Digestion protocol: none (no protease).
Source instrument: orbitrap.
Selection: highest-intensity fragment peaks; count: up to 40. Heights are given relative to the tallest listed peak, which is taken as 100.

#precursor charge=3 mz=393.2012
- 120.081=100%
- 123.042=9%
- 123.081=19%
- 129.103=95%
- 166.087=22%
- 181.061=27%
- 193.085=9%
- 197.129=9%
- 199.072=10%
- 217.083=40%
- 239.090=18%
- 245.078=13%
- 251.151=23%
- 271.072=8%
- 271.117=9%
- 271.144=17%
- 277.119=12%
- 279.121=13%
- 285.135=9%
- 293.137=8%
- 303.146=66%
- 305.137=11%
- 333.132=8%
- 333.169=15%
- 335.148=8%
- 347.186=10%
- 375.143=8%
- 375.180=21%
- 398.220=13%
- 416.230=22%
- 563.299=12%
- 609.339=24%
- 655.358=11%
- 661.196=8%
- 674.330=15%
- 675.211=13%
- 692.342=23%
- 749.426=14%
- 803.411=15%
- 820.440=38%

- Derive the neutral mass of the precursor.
  A neutral mass of 1176.582 Da follows from (m/z − 1.00728) × 3.

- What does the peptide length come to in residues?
  Peptide length = 9 residues.

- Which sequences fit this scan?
  DEIKEFLHF
Confidence in the match: 0.99

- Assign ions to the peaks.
  120.081 -> imm. F; 166.087 -> y1; 217.083 -> a2; 245.078 -> b2; 251.151 -> LH internal; 277.119 -> EF internal; 285.135 -> y2-H2O; 303.146 -> y2; 398.220 -> y3-H2O; 416.230 -> y3; 563.299 -> y4; 674.330 -> y5-H2O; 692.342 -> y5; 803.411 -> y6-NH3; 820.440 -> y6